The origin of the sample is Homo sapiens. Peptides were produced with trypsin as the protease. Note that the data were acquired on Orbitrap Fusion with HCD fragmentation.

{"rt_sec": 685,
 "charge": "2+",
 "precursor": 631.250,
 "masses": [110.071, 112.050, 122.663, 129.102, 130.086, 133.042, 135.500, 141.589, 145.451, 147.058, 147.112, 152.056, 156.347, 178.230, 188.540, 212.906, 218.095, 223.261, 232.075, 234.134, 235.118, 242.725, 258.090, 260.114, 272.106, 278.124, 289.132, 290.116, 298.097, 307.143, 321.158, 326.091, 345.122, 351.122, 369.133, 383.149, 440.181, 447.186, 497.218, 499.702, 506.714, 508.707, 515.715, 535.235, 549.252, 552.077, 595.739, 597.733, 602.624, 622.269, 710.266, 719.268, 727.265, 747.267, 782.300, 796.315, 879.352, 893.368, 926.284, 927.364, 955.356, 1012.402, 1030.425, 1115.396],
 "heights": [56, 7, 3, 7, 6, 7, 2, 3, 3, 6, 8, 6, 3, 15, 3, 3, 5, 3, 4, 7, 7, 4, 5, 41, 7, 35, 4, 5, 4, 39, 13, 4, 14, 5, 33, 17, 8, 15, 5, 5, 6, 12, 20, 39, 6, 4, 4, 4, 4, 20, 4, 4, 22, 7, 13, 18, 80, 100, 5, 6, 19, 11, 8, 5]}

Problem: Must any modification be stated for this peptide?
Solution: Yes, it has carbamidomethylation on C2, propionamide on C5 and carbamidomethylation on C9.

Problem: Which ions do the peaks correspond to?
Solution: {"147.112": "y1", "307.143": "y2", "535.235": "y4", "622.269": "y5", "796.315": "y6", "893.368": "y7", "447.186": "y7++", "1030.425": "y8", "515.715": "y8++", "595.739": "y9++", "232.075": "b2", "369.133": "b3", "727.265": "b6", "955.356": "b8", "1115.396": "b9", "129.102": "y1-H2O", "130.086": "y1-NH3", "289.132": "y2-H2O", "290.116": "y2-NH3", "1012.402": "y8-H2O", "506.714": "y8-H2O++", "351.122": "b3-H2O", "927.364": "a8", "235.118": "internal HP", "272.106": "internal PC[+71.0371]", "298.097": "internal C[+57.0215]H", "110.071": "imm H", "133.042": "imm C(cam)"}

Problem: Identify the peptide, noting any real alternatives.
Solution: AC[+57.0215]HPC[+71.0371]SPMC[+57.0215]K
Match confidence: 90%
Alternative assignments: none in contention

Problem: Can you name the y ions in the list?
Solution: y1, y2, y4, y5, y6, y7, y8 and y9.